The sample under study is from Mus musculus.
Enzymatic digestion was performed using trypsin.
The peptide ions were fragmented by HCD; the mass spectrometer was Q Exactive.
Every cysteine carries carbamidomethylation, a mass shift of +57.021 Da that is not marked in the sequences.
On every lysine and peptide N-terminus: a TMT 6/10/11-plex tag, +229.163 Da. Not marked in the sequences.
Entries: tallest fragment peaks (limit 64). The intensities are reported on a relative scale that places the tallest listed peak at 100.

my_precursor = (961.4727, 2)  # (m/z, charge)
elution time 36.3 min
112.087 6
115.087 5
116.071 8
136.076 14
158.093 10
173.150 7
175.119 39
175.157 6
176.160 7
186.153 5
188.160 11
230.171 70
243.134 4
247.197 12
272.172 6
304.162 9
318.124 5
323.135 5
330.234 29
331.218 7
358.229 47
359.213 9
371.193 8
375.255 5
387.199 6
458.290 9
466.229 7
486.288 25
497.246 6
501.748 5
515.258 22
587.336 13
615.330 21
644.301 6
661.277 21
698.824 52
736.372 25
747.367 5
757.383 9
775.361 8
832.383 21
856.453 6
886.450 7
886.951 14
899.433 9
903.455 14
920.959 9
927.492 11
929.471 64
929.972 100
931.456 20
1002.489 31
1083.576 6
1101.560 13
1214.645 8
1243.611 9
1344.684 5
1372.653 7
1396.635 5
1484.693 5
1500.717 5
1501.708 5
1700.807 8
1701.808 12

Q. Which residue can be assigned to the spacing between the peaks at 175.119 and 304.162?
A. They sit 129.043 apart, and that matches glutamate (E) (residue mass 129.043).

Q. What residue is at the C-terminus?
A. R (arginine).

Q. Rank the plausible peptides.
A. QQECGVAVLEQM[+15.9949]ER, very strong, 99%

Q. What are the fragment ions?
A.
m/z 929.97: parent-CH4SO++ isotope
m/z 230.17: whole tag
m/z 929.47: parent-CH4SO++
m/z 358.23: b1
m/z 175.12: y1
m/z 1002.49: b7
m/z 330.23: a1
m/z 486.29: b2
m/z 515.26: y4-CH4SO
m/z 615.33: b3
m/z 832.38: b5
m/z 931.46: b6
m/z 903.46: a6
m/z 1101.56: b8
m/z 587.34: a3
m/z 927.49: y8-CH4SO
m/z 158.09: y1-NH3
m/z 458.29: a2
m/z 757.38: y6-CH4SO
m/z 304.16: y2
m/z 1243.61: y11-CH4SO
m/z 1214.65: b9
m/z 371.19: internal LEQ
m/z 775.36: b4
m/z 1372.65: y12-CH4SO
m/z 644.30: y5-CH4SO
m/z 856.45: y7-CH4SO
m/z 387.20: y3-CH4SO
m/z 112.09: immonium R-NH3
m/z 1083.58: y10-CH4SO
m/z 747.37: a4
m/z 1501.71: y13-CH4SO isotope
m/z 1500.72: y13-CH4SO

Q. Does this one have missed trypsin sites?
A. Missed cleavages: none.

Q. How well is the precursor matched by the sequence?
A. Since the calculated m/z is 961.4691, the error works out to +3.7 ppm.

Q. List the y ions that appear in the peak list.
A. y1 and y2.

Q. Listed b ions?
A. b1, b2, b3, b4, b5, b6, b7, b8 and b9.